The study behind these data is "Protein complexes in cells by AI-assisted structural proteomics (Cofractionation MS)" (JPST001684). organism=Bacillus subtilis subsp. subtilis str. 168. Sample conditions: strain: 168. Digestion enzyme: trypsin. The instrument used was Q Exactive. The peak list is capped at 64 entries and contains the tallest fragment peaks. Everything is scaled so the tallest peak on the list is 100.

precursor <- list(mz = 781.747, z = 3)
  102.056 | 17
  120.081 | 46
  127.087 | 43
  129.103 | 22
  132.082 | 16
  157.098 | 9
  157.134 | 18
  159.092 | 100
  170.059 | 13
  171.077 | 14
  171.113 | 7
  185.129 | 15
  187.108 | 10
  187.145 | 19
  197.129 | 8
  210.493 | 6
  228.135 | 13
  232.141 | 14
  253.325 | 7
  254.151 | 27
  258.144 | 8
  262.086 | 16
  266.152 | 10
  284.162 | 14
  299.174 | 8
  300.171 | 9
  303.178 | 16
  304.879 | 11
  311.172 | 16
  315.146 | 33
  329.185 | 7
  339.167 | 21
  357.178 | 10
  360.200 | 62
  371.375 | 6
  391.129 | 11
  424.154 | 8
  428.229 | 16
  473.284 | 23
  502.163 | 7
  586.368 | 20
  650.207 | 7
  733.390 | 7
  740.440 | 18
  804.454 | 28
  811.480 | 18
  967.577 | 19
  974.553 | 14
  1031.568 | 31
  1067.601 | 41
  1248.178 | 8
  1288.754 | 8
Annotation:
ion	m/z
y2	232.141
y3	303.178
y4	360.200
y5	473.284
y6	586.368
y10	974.553
y11	1031.568
b4	357.178
y8-64	740.440
y9-64	811.480
y11-64	967.577
b4-18	339.167
a1	102.056
a4	329.185
int AGV	228.135
int GVAA	299.174
Possible peptides:
- EAGVVSEIVADEIGVAAM(ox)LLGAGR (fairly high)
Chemical formula: C100H171N27O35S; Calculated mass: 2342.2152 Da; Explained intensity: 33%; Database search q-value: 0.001; Protein match: Pyrimidine-nucleoside phosphorylase (pdp, P39142); Organism: Bacillus subtilis; Neutral mass: 2342.219 Da; Order not fixed by the main ion series: E1-V4, V5-I13, V15-M18, G23-R24